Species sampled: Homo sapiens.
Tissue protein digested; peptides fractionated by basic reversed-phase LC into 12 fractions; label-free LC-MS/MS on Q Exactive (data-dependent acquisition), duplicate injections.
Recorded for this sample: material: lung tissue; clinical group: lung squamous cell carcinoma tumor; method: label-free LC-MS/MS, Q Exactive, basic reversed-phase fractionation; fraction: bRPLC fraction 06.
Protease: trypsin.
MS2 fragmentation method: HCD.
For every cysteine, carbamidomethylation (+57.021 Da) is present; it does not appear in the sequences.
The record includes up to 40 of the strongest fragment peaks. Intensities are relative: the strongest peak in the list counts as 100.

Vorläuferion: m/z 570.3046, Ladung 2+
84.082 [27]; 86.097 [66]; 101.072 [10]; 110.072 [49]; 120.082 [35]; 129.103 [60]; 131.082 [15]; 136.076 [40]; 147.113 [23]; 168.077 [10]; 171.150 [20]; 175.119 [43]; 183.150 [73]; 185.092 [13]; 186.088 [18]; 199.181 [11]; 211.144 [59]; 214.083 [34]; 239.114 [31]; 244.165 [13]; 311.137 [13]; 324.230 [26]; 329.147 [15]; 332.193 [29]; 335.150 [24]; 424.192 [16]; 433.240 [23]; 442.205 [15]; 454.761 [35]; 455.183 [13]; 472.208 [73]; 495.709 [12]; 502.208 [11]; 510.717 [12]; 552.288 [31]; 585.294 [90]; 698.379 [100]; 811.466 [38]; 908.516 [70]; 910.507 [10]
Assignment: (+43.01)-STPLLIHCR
Certainty: 99%
Runners-up: -
PTMs: carbamylation on the N-terminus | Calculated mass: 1138.5917 Da | Intensity explained: 63% | Backbone bonds with an ion: 7 of 8 | Neutral mass: 1138.595 Da
What each peak is: 86.097 imm L/I | 110.072 imm H | 175.119 y1 | 183.150 PL-CO internal | 211.144 PL internal | 214.083 b2-H2O | 311.137 b3-H2O | 324.230 PLL internal | 329.147 b3 | 335.150 y2 | 454.761 y7²⁺ | 455.183 y3-NH3 | 472.208 y3 | 585.294 y4 | 698.379 y5 | 811.466 y6 | 908.516 y7